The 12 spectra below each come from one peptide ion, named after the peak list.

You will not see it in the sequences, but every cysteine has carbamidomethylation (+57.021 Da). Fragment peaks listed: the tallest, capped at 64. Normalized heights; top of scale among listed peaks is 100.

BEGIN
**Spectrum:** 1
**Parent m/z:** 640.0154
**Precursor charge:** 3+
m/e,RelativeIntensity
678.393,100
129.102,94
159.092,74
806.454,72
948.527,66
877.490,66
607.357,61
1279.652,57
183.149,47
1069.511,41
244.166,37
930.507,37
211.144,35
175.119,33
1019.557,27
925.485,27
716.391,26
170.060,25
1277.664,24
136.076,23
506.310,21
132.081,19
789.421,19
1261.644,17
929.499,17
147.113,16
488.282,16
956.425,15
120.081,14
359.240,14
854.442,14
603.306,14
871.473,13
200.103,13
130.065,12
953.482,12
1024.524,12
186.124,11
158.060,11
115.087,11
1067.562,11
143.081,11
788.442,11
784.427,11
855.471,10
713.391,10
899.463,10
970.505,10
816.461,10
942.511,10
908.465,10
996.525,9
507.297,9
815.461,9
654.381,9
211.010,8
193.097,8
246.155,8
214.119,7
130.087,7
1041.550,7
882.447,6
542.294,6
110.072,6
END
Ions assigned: 175.119 [y1+]; 246.155 [y2+]; 359.240 [y3+]; 506.310 [y4+]; 607.357 [y5+]; 678.393 [y6+]; 806.454 [y7+]; 877.490 [y8+]; 948.527 [y9+]; 1019.557 [y10+]; 899.463 [b8+]; 970.505 [b9+]; 1041.550 [b10+]; 788.442 [y7-H2O+]; 789.421 [y7-NH3+]; 930.507 [y9-H2O+]; 882.447 [b8-NH3+]; 953.482 [b9-NH3+]; 1024.524 [b10-NH3+]; 871.473 [a8+]; 942.511 [a9+]; 115.087 [AA-CO internal]; 143.081 [AA internal]; 186.124 [GK internal]; 200.103 [AQ internal]; 214.119 [NV internal]; 120.081 [F immonium]; 159.092 [W immonium]
Assignment: WGGKKENVAAAQATFLAR
Est. probability: 99%
Precursor mass error: +1.2 ppm | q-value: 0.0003 | Taxon: Brachypodium distachyon

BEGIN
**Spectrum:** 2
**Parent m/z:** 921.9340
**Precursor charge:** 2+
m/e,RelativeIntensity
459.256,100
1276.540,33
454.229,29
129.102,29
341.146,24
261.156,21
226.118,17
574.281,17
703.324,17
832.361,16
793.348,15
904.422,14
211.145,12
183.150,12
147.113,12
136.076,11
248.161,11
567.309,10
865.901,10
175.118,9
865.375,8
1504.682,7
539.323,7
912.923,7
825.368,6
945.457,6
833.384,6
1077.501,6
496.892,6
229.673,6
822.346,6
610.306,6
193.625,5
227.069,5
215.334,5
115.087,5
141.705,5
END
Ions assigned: 147.113 [y1+]; 261.156 [y3+]; 459.256 [y5+]; 574.281 [y6+]; 703.324 [y7+]; 832.361 [y8+]; 945.457 [y9+]; 1276.540 [y12+]; 1504.682 [y14+]; 865.375 [y16++]; 211.145 [b2+]; 454.229 [b4+]; 567.309 [b5+]; 129.102 [y1-H2O+]; 183.150 [a2+]; 912.923 [prec-H2O++]; 226.118 [PQ internal]; 341.146 [PQD internal]
Assignment: LPQDLSDEIEEDPTGGK
Est. probability: 99%
Precursor mass error: +0.2 ppm | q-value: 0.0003 | Taxon: Brachypodium distachyon

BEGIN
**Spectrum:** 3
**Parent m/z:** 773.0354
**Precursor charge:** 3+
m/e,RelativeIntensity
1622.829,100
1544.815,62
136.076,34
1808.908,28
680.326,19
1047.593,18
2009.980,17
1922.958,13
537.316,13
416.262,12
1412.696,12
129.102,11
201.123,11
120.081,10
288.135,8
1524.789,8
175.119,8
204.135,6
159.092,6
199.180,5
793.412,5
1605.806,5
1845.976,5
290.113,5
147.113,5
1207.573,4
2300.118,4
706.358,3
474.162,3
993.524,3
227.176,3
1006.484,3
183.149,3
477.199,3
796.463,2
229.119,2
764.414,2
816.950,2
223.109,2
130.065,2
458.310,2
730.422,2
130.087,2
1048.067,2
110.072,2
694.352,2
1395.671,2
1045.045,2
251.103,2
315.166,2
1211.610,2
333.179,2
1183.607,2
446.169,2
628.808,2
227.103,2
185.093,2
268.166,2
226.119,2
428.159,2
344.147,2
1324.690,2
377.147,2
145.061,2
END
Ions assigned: 175.119 [y1+]; 416.262 [y3+]; 694.352 [y5+]; 628.808 [y9++]; 1412.696 [y11+]; 1622.829 [y13+]; 1808.908 [y14+]; 1922.958 [y15+]; 2009.980 [y16+]; 145.061 [b2+]; 1395.671 [y11-NH3+]; 1605.806 [y13-NH3+]; 290.113 [b3-H2O+]; 377.147 [b4-H2O+]; 223.109 [SY-CO internal]; 251.103 [SY internal]; 268.166 [PIG internal]; 136.076 [Y immonium]; 159.092 [W immonium]
Assignment: GSYSNWPIGVNRYEYDQLR
Est. probability: 99%
Precursor mass error: -3.4 ppm | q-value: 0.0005 | Taxon: Brachypodium distachyon

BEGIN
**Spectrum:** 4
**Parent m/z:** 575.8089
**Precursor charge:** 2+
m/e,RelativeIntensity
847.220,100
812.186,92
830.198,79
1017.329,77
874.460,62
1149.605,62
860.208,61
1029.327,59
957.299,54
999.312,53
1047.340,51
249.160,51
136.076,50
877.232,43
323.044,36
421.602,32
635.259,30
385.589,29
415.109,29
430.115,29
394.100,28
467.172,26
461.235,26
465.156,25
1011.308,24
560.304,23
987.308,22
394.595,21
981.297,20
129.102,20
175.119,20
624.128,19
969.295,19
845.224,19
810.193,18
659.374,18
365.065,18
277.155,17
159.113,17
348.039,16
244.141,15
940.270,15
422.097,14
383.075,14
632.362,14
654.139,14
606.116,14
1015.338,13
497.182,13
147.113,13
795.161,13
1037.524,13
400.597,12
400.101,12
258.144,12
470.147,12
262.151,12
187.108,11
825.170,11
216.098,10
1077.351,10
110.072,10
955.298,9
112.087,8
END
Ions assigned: 147.113 [y1+]; 461.235 [y4+]; 560.304 [y5+]; 659.374 [y6+]; 874.460 [y8+]; 1037.524 [y9+]; 277.155 [b2+]; 129.102 [y1-H2O+]; 258.144 [y2-NH3+]; 249.160 [a2+]; 136.076 [Y immonium]
Assignment: IYSQVVGEQK
Est. probability: 99%
Precursor mass error: +0.2 ppm | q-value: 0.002 | Taxon: Brachypodium distachyon

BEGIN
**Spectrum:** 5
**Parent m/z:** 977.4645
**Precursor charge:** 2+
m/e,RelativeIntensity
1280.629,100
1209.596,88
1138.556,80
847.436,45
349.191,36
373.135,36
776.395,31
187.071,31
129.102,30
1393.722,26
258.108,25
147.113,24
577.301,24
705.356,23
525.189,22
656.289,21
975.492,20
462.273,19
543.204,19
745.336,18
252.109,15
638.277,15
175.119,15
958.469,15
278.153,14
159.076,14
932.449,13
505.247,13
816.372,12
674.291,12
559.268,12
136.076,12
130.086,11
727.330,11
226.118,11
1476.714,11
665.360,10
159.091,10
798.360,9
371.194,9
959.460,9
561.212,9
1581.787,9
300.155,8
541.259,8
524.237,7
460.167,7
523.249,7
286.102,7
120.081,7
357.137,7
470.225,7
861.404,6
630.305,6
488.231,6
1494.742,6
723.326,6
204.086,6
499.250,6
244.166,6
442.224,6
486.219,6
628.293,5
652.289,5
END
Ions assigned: 147.113 [y1+]; 278.153 [y2+]; 349.191 [y3+]; 462.273 [y4+]; 577.301 [y5+]; 705.356 [y6+]; 776.395 [y7+]; 847.436 [y8+]; 975.492 [y9+]; 1138.556 [y10+]; 1209.596 [y11+]; 1280.629 [y12+]; 1393.722 [y13+]; 1581.787 [y15+]; 187.071 [b2+]; 258.108 [b3+]; 373.135 [b4+]; 460.167 [b5+]; 561.212 [b6+]; 745.336 [b8+]; 816.372 [b9+]; 129.102 [y1-H2O+]; 130.086 [y1-NH3+]; 958.469 [y9-NH3+]; 543.204 [b6-H2O+]; 656.289 [b7-H2O+]; 727.330 [b8-H2O+]; 798.360 [b9-H2O+]; 159.076 [a2+]; 300.155 [DIA internal]; 136.076 [Y immonium]
Assignment: DAADSTLAAYQAAQDIAMK
Est. probability: 99%
Precursor mass error: -0.3 ppm | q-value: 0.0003

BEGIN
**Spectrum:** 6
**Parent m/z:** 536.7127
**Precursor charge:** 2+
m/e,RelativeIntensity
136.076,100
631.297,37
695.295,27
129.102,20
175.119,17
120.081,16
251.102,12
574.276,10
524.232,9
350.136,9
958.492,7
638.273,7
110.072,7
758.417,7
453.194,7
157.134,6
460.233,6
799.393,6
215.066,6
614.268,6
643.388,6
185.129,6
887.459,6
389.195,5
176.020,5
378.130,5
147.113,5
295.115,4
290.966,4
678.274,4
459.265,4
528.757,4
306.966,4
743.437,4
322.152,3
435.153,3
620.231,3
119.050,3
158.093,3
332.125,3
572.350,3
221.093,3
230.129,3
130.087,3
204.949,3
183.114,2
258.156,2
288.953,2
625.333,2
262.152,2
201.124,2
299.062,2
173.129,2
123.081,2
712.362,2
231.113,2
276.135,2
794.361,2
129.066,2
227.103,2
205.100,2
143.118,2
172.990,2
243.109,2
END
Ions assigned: 175.119 [y1+]; 322.152 [y2+]; 453.194 [y3+]; 524.232 [y4+]; 638.273 [y5+]; 695.295 [y6+]; 215.066 [b2+]; 378.130 [b3+]; 435.153 [b4+]; 620.231 [b6+]; 158.093 [y1-NH3+]; 258.156 [y2-CH4SO+]; 389.195 [y3-CH4SO+]; 460.233 [y4-CH4SO+]; 574.276 [y5-CH4SO+]; 631.297 [y6-CH4SO+]; 678.274 [y6-NH3+]; 794.361 [y7-CH4SO+]; 350.136 [a3+]; 221.093 [YG internal]; 243.109 [GNA internal]; 136.076 [Y immonium]
Assignment: [Acetyl]-GDYGNAMM[Oxidation]R
Est. probability: 90%
Also possible: [Acetyl]-GDYGNAM[Oxidation]MR - 10%
The site of the modification is ambiguous.
Precursor mass error: -0.5 ppm | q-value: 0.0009

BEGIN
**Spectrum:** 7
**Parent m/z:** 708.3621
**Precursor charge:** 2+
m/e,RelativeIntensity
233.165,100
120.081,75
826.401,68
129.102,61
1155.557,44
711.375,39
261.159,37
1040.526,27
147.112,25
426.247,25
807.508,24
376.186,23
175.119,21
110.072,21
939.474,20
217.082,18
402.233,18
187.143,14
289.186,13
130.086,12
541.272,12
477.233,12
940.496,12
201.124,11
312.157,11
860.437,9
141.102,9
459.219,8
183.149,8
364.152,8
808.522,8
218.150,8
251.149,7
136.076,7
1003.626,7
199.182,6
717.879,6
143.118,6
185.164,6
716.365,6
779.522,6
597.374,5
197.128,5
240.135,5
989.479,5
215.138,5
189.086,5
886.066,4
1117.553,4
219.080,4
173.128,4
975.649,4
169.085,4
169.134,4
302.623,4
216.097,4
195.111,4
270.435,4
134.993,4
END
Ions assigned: 147.112 [y1+]; 218.150 [y2+]; 289.186 [y3+]; 426.247 [y4+]; 541.272 [y5+]; 711.375 [y7+]; 826.401 [y8+]; 939.474 [y9+]; 1040.526 [y10+]; 1155.557 [y11+]; 261.159 [b2+]; 376.186 [b3+]; 477.233 [b4+]; 129.102 [y1-H2O+]; 130.086 [y1-NH3+]; 201.124 [y2-NH3+]; 459.219 [b4-H2O+]; 233.165 [a2+]; 187.143 [TL-CO internal]; 189.086 [DT-CO internal]; 197.128 [TL-H2O internal]; 215.138 [TL internal]; 217.082 [DT internal]; 364.152 [FDT internal]; 110.072 [H immonium]; 120.081 [F immonium]
Assignment: LFDTLDGLDHAAK
Est. probability: 99%
Precursor mass error: +0.3 ppm | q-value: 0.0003 | Taxon: Brachypodium distachyon

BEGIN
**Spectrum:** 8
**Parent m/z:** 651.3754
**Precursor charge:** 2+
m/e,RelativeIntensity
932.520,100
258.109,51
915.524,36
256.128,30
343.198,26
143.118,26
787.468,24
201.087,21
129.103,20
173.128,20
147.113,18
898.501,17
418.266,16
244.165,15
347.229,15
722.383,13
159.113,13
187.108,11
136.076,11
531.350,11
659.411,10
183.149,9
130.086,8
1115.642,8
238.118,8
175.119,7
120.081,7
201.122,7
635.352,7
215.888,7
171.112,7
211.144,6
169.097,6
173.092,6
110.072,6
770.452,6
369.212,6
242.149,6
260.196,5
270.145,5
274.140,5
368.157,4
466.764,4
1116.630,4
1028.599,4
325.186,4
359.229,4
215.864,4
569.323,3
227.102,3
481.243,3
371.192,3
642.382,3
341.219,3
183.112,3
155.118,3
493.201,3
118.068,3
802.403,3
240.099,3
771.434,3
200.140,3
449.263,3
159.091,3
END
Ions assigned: 147.113 [y1+]; 260.196 [y2+]; 347.229 [y3+]; 418.266 [y4+]; 531.350 [y5+]; 659.411 [y6+]; 787.468 [y7+]; 915.524 [y8+]; 1115.642 [y10+]; 187.108 [b2+]; 274.140 [b3+]; 129.103 [y1-H2O+]; 130.086 [y1-NH3+]; 898.501 [y8-NH3+]; 449.263 [y8-H2O++]; 169.097 [b2-H2O+]; 256.128 [b3-H2O+]; 369.212 [b4-H2O+]; 159.113 [a2+]
Assignment: VSSIQQQLASLK
Est. probability: 99%
Precursor mass error: +0.9 ppm | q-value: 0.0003

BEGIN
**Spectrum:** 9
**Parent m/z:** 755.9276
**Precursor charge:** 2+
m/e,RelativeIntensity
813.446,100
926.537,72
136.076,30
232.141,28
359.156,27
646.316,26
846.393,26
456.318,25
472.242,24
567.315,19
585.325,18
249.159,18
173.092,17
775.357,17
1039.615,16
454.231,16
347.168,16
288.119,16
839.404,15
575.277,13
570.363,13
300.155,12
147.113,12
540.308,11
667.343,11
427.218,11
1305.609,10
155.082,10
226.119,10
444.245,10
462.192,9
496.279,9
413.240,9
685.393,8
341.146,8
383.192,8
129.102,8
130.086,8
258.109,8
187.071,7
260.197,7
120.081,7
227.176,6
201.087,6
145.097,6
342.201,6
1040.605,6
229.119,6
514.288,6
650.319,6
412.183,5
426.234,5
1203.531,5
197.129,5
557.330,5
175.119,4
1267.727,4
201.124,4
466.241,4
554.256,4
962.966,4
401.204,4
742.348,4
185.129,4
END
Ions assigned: 147.113 [y1+]; 260.197 [y2+]; 456.318 [y4+]; 570.363 [y5+]; 685.393 [y6+]; 813.446 [y8+]; 926.537 [y9+]; 1039.615 [y10+]; 1267.727 [y12+]; 173.092 [b2+]; 359.156 [b4+]; 472.242 [b5+]; 585.325 [b6+]; 129.102 [y1-H2O+]; 130.086 [y1-NH3+]; 155.082 [b2-H2O+]; 226.119 [b3-H2O+]; 341.146 [b4-H2O+]; 454.231 [b5-H2O+]; 567.315 [b6-H2O+]; 145.097 [a2+]; 444.245 [a5+]; 557.330 [a6+]; 187.071 [AD internal]; 197.129 [PV internal]; 201.124 [DL-CO internal]; 227.176 [LL internal]; 229.119 [DL internal]; 288.119 [TAD internal]; 300.155 [ADL internal]; 342.201 [DLL internal]; 401.204 [TADL internal]; 413.240 [ADLL internal]
Assignment: ATADLLLGADNPVIK
Est. probability: 99%
Precursor mass error: +0.3 ppm | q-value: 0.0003 | Taxon: Brachypodium distachyon

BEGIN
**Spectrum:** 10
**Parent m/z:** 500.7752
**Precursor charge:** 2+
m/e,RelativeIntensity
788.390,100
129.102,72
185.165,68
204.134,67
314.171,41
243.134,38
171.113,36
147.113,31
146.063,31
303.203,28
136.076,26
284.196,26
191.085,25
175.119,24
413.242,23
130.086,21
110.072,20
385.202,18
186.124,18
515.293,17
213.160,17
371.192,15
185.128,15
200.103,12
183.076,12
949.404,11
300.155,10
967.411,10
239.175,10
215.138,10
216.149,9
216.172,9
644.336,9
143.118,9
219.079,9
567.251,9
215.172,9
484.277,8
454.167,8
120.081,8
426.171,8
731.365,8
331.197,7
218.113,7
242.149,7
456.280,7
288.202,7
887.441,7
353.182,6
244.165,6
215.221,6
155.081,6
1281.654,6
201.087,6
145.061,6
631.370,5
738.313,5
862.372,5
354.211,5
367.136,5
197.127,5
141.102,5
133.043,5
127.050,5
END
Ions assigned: 175.119 [y1+]; 515.293 [y5+]; 644.336 [y6+]; 731.365 [y7+]; 788.390 [y8+]; 213.160 [b2+]; 354.211 [y3-NH3+]; 185.165 [a2+]
Assignment: LVGSEGSPVR
Est. probability: 99%
Precursor mass error: +0.9 ppm | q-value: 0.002 | Taxon: Brachypodium distachyon

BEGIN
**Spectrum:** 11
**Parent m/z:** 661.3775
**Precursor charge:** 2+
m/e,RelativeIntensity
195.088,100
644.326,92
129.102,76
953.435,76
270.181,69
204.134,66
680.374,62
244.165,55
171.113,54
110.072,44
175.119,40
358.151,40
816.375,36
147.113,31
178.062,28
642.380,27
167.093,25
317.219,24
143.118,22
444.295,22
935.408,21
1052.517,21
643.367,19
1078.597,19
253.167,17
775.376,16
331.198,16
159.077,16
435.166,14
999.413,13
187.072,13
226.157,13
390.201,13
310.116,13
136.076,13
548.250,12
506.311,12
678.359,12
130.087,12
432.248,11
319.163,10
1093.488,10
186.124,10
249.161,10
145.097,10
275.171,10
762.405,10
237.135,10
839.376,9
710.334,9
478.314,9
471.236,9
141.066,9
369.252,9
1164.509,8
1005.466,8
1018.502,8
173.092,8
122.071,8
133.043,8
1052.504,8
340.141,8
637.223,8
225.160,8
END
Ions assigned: 147.113 [y1+]; 244.165 [y2+]; 331.198 [y3+]; 642.380 [y6+]; 680.374 [b6+]; 1078.597 [b10+]; 129.102 [y1-H2O+]; 130.087 [y1-NH3+]; 226.157 [y2-H2O+]; 253.167 [b2-NH3+]
Assignment: LRPTPDPTLSPK
Est. probability: 90%
Precursor mass error: +0.2 ppm | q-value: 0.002 | Taxon: Brachypodium distachyon

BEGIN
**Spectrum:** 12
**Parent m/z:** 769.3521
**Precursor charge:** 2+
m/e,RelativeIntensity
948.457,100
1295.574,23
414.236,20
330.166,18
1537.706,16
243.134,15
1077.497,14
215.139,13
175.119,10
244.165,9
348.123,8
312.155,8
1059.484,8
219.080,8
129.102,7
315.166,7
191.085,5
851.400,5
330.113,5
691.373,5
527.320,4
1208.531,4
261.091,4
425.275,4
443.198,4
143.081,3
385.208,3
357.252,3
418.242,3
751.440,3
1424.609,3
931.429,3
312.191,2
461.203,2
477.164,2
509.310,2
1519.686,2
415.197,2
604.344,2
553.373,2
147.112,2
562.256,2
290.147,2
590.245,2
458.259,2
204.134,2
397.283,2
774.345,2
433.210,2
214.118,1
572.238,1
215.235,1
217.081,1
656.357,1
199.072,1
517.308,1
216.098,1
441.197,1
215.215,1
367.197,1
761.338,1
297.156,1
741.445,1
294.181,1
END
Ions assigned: 175.119 [y1+]; 290.147 [y2+]; 418.242 [y3+]; 517.308 [y4+]; 604.344 [y5+]; 691.373 [y6+]; 851.400 [y7+]; 948.457 [y8+]; 1077.497 [y9+]; 1208.531 [y10+]; 1295.574 [y11+]; 1424.609 [y12+]; 243.134 [b2+]; 330.166 [b3+]; 461.203 [b4+]; 590.245 [b5+]; 931.429 [y8-NH3+]; 1059.484 [y9-H2O+]; 312.155 [b3-H2O+]; 443.198 [b4-H2O+]; 572.238 [b5-H2O+]; 215.139 [a2+]; 433.210 [a4+]; 562.256 [a5+]; 1537.706 [prec+]; 191.085 [SM-CO internal]; 199.072 [ES-H2O internal]; 217.081 [ES internal]; 219.080 [SM internal]; 261.091 [ME internal]; 330.113 [ESM-H2O internal]; 348.123 [ESM internal]; 477.164 [ESME internal]
Assignment: LESMEPCSSVKDR
Est. probability: 99%
Precursor mass error: -1.0 ppm | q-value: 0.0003 | Taxon: Brachypodium distachyon

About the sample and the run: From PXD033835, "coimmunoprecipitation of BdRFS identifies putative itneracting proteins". Sample origin: Brachypodium distachyon. Digested with trypsin. Instrument: Q Exactive HF. Processing: isotope clusters collapsed and converted to charge 1; other peaks left as measured.